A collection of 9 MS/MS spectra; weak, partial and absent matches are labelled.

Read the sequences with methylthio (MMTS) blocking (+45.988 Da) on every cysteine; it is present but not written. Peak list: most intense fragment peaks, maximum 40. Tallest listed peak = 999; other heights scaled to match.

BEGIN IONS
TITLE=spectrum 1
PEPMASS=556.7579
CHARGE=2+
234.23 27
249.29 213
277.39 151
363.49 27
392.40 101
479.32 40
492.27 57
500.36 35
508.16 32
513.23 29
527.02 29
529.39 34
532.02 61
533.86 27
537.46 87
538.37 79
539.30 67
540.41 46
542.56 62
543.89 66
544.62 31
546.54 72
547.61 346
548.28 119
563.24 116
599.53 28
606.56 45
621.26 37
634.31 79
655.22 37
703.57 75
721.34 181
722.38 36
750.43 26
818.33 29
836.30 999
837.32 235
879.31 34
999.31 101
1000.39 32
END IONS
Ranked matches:
  IYDSAAEESK (confidence 99%)
Share of listed intensity explained: 66%; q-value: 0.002; Species: Bemisia tabaci; Termini: one end was not made by the enzyme; Stretches of unproven order: S9-K10
Explained peaks: y8 836.30, prec-18^2+ 547.61, y8 iso1 837.32, a2 249.29, y7 721.34, y5 563.24, y9 999.31, y6 634.31, y4 492.27, b4 479.32, b6 621.26, y9^2+ 500.36, b8 879.31, y9 iso1 1000.39, y8-18 818.33, y2 234.23, b7 750.43

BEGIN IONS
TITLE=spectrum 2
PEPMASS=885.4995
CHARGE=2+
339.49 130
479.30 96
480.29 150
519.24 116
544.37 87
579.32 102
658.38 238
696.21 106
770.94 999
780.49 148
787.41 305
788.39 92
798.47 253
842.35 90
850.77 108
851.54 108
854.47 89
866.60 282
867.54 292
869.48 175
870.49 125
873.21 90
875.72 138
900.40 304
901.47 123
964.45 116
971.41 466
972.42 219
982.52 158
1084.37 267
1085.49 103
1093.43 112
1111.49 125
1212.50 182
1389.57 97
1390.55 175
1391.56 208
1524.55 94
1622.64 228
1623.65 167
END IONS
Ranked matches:
  ALTASLQIALENSGGPVK selected as M+1 (confidence 90%)
Share of listed intensity explained: 55%; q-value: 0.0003; Stretches of unproven order: A1-L6, S13-V17
Explained peaks: y10 971.41, y8 787.41, y9 900.40, y11 1084.37, b8 798.47, y7 658.38, b17 1622.64, y10 iso1 972.42, y12 1212.50, b9 869.48, b17 iso1 1623.65, b10 982.52, b8-18 780.49, prec-18^2+ 875.72, b9 iso1 870.49, b11 1111.49, y9 iso1 901.47, b10-18 964.45, b11-18 1093.43, y11 iso1 1085.49, y8 iso1 788.39, y6 544.37

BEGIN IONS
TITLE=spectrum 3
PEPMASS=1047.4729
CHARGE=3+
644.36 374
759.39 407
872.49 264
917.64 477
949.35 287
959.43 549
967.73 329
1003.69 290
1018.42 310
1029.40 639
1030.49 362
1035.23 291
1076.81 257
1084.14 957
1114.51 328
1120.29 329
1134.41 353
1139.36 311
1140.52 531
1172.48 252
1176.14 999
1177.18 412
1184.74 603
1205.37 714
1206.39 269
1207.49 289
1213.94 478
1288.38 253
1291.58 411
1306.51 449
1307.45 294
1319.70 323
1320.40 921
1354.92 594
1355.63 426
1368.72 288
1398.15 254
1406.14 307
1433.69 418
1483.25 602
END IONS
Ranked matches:
  MGAEAVMALMEATPETEACVVSLDGNQAVR selected as M+1 (confidence 30%)
Explained peaks: b12 1205.37, b29^2+ 1483.25, y9 959.43, y17^2+ or b18^2+ 917.64, y12 or b13 1306.51, b28^2+ 1433.69, y24^2+ 1291.58, y7 759.39, y6 644.36, b11 or b22^2+ 1134.41, y18^2+ 967.73, y19^2+ 1003.69, b12 iso1 1206.39, y8 872.49, b27^2+ 1398.15

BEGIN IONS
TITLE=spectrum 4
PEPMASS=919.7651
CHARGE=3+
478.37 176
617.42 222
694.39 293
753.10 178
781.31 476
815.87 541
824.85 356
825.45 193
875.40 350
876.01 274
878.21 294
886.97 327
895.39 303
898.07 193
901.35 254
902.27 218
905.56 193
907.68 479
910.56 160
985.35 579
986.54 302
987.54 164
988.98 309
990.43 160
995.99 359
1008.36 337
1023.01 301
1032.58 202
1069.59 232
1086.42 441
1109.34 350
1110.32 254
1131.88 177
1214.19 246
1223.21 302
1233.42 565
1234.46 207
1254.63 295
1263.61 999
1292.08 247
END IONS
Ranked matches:
  AGEFTNFQLTGSN(deam)GVFTGFSSEFVGR (confidence 80%)
Explained peaks: b24^2+ 1263.61, y9 985.35, y11 1233.42, y7 781.31, y10 1086.42, y19^2+ 995.99, y16^2+ 824.85, y17^2+ 875.40, b10 1109.34, b9 1008.36, b17^2+ 886.97, b19^2+ 988.98, b8 895.39, y9 iso1 986.54, b24-18^2+ 1254.63, y6 694.39, b10 iso1 1110.32, b25^2+ 1292.08, b23^2+ 1214.19, y20^2+ 1069.59, y11^2+ 617.42, y11 iso1 1234.46, b20^2+ 1032.58, y14^2+ 753.10, b22-18^2+ or b22-17^2+ 1131.88, b9-18 990.43

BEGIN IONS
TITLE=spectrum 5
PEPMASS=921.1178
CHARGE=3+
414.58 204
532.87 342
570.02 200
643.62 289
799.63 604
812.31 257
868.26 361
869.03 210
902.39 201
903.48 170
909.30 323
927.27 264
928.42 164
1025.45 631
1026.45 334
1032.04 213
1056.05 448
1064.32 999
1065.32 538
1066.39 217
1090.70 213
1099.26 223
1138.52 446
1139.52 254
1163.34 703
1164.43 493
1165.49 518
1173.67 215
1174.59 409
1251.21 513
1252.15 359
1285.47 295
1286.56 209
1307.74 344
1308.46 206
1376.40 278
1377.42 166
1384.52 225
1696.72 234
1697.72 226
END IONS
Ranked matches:
  NVALRNELDLFVNVVHCQSCPGIK selected as M+1 (confidence 70%)
  NVALRNELDLFVNVVHCQ(deam)SCPGIK (confidence 5%)
  NVALRNELDLFVN(deam)VVHCQSCPGIK (confidence 5%)
Species: Bemisia tabaci
Explained peaks (best match): y9 1064.32, y10 1163.34, b9 1025.45, b14^2+ 799.63, y9 iso1 1065.32, b22^2+ 1251.21, y10 iso1 1164.43, b18^2+ 1056.05, b10 1138.52, y15^2+ 868.26, b23^2+ 1307.74, y9^2+ 532.87, b9 iso1 1026.45, b11 1285.47, b11^2+ 643.62, y12 1376.40, y8 927.27, y14^2+ 812.31, b10 iso1 1139.52, b15 1696.72, b15 iso1 1697.72, b12 1384.52, b19^2+ 1099.26, b19-18^2+ 1090.70, b11 iso1 1286.56, b10^2+ 570.02, y12 iso1 1377.42, y8 iso1 928.42

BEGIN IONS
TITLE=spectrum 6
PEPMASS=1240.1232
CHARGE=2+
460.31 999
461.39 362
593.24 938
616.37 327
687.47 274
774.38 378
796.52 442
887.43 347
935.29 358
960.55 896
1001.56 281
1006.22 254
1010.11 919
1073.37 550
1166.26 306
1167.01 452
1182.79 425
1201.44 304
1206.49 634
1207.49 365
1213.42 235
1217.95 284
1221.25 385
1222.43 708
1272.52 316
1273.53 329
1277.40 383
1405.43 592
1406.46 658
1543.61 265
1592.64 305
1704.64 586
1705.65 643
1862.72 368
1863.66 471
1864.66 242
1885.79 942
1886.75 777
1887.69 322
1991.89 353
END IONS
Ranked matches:
  RHPSDNVEATVAQWLSAGVPSEK selected as M+1 (confidence 99%)
Share of listed intensity explained: 72%; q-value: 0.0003; Stretches of unproven order: R1-D5, N6-E8, T10-V11, P20-K23
Explained peaks: y4 460.31, y18 1885.79, b5 593.24, b19^2+ 1010.11, b18^2+ 960.55, y18 iso1 1886.75, b15 iso1 1705.65, b11 1206.49, b13 1405.43, b15 1704.64, y10 1073.37, b17 iso1 1863.66, b14^2+ 796.52, b12 1277.40, y8 774.38, b17 1862.72, b11 iso1 1207.49, y4 iso1 461.39, b8 935.29, y9 887.43, y6 616.37, y12 1272.52, y11 1201.44, y7 687.47, y15 1543.61, b9 1006.22

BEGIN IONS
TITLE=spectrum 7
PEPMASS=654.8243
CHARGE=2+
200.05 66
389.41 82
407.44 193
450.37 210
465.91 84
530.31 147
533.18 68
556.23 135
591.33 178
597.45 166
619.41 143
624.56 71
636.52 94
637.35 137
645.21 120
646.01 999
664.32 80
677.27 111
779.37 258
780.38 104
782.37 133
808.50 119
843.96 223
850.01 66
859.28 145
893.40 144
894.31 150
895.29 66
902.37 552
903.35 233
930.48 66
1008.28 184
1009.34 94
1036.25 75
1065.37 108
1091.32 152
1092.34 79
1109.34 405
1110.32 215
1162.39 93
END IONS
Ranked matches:
  AKTNN(deam)DVDGFVK (confidence 70%)
  AKTN(deam)NDVDGFVK (confidence 25%)
Species: Bemisia tabaci
Explained peaks (best match): prec-18^2+ 646.01, y10 1109.34, y7 779.37, y10 iso1 1110.32, y4 450.37, y9 1008.28, y10-18 1091.32, y8 894.31, b5 530.31, b8 859.28, y11^2+ 619.41, b6 645.21, y7 iso1 780.38, y9 iso1 1009.34, b11 1162.39, y6 664.32, b2 200.05, y8 iso1 895.29

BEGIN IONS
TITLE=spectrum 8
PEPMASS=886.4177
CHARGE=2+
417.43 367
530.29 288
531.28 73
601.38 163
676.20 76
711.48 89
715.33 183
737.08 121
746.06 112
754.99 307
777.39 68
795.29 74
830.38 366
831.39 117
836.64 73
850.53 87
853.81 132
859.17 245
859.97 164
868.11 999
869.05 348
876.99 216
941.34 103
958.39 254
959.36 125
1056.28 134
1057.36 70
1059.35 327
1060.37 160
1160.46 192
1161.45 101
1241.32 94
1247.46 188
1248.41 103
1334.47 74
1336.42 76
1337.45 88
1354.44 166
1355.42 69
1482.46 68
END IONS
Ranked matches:
  VYSSSSTTQDNAIQNR selected as M+1 (confidence 99%)
Share of listed intensity explained: 68%; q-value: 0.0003; Species: Bemisia tabaci; Stretches of unproven order: N15-R16
Explained peaks: y3 417.43, y7 830.38, y9 1059.35, y14^2+ 754.99, y4 530.29, y8 958.39, prec-18^2+ 876.99, y10 1160.46, y11 1247.46, y6 715.33, b13 1354.44, y5 601.38, y9 iso1 1060.37, b10 1056.28, y8 iso1 959.36, y7 iso1 831.39, y14-18^2+ 746.06, b9 941.34, y11 iso1 1248.41, y10 iso1 1161.45, b12 1241.32, y13^2+ 711.48, b13-17 1337.45, b13-18 1336.42, y12 1334.47, b8-18 795.29, y4 iso1 531.28, y15^2+ 836.64, b10 iso1 1057.36, b13 iso1 1355.42, b14 1482.46

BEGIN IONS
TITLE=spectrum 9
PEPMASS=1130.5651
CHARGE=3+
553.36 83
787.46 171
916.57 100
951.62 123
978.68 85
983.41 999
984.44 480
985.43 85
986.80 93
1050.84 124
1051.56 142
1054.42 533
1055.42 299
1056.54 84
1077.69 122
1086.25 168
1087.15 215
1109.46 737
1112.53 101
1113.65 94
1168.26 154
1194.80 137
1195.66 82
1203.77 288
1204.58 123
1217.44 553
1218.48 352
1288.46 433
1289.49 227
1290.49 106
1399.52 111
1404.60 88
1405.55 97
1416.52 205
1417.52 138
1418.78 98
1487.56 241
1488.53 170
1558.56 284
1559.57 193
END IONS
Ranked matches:
  APSKPASPVSGYYVQQGIAAQAYAPVAYNYEK selected as M+1 (confidence 65%)
  APSKPASPVSGYYVQQ(deam)GIAAQAYAPVAYNYEK (confidence 5%)
  APSKPASPVSGYYVQ(deam)QGIAAQAYAPVAYNYEK (confidence 5%)
  APSKPASPVSGYYVQQGIAAQ(deam)AYAPVAYNYEK (confidence 5%)
Species: Bemisia tabaci
Explained peaks (best match): y8 983.41, y10 1217.44, y9 1054.42, y8 iso1 984.44, y11 1288.46, y10 iso1 1218.48, y9 iso1 1055.42, b24^2+ 1203.77, y14 1558.56, y13 1487.56, y11 iso1 1289.49, y12 1416.52, y14 iso1 1559.57, y13 iso1 1488.53, b22^2+ 1086.25, b23^2+ 1168.26, y12 iso1 1417.52, b21^2+ 1050.84, b19^2+ 951.62, y12-17 1399.52, b28^2+ 1418.78, b14 iso1 1405.55, b20^2+ 986.80, b14 1404.60

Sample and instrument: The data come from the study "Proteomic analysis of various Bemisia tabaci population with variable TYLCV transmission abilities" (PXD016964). Derived from Bemisia tabaci. Adults ground in liquid nitrogen, TCA-acetone precipitation, urea solubilisation, DTT reduction, MMTS blocking, trypsin digestion, SPE desalting; nanoLC C18 on LTQ Orbitrap Velos, top-10 DDA, triplicate injections with blanks. The proteins underwent trypsin digestion. What were the spectra measured on? LTQ Orbitrap Velos. Expect fragment mass errors of up to 0.5 m/z.